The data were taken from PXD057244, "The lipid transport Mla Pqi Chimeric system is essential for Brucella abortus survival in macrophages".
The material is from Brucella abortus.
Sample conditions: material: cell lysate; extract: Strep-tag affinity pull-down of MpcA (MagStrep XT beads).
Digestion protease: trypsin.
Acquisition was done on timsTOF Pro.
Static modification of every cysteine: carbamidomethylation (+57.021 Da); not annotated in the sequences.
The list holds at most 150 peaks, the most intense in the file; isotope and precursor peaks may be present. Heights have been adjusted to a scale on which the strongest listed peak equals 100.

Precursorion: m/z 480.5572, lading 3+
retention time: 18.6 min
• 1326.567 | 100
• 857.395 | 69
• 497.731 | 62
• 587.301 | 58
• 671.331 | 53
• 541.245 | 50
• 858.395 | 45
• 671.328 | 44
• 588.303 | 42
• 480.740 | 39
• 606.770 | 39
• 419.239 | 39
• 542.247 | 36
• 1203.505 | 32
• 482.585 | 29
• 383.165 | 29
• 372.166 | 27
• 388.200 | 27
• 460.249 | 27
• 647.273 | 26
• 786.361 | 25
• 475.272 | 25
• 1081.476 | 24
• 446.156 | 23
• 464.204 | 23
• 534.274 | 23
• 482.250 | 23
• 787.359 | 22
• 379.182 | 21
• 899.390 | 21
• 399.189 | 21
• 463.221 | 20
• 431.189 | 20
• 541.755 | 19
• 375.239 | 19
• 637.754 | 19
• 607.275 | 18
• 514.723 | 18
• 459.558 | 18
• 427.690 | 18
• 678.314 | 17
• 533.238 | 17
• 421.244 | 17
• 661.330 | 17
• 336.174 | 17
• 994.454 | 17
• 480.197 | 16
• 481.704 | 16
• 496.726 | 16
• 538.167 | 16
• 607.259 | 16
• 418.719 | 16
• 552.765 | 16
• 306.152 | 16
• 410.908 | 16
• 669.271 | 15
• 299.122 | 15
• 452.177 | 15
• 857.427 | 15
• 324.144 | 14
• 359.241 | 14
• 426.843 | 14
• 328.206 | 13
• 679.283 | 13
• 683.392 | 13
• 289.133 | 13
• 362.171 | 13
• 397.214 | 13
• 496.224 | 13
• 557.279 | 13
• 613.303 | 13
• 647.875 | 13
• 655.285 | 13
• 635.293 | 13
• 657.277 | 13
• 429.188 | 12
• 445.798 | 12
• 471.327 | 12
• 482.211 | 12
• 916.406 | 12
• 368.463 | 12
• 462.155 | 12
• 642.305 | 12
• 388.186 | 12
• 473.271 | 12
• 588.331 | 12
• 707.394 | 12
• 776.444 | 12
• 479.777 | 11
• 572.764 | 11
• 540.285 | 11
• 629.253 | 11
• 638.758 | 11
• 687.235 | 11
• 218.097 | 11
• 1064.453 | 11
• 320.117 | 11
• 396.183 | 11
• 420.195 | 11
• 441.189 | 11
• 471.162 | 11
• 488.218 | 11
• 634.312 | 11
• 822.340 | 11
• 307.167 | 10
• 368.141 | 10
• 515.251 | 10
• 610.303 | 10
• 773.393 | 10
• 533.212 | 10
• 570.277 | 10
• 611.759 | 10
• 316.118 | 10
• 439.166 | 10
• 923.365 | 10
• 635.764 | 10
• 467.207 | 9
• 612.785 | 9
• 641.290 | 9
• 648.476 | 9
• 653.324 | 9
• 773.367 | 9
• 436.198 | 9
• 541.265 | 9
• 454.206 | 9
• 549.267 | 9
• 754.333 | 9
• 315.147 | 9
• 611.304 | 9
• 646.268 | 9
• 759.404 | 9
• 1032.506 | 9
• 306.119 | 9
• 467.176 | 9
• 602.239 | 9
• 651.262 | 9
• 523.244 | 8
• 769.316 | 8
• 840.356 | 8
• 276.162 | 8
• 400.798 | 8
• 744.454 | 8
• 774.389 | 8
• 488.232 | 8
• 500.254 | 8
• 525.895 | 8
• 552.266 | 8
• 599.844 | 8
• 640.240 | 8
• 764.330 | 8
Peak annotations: y3 419.24, y4 534.27, y5 671.33, y5^2+ 336.17, y6 786.36, y7 857.40, y8 994.45, y8^2+ 497.73, y9 1081.48, y9^2+ 541.25, y10^2+ 606.77, y11 1326.57, b7 769.32, y2-NH3 289.13, y5-H2O 653.32, y7-NH3 840.36, y7-H2O^2+ 420.20, y9-NH3 1064.45, y11-NH3^2+ 655.29, b4-NH3 429.19, y10^2+ 13C 607.28, y6 13C 787.36, y7 13C 858.40
Peptide: INMSHADHDLMR
Assignment confidence: 0.99
Modified residues: none
Calculated mass: 1438.6446 Da
Precursor mass error: +3.6 ppm
Backbone bonds with an ion: 9 of 11
Protein: Pyruvate kinase (pyk, Q57BD3)
Location: 36-47
Protein's organism: Brucella abortus
Precursor neutral mass: 1438.650 Da
Order not fixed by the main ion series: L10-R12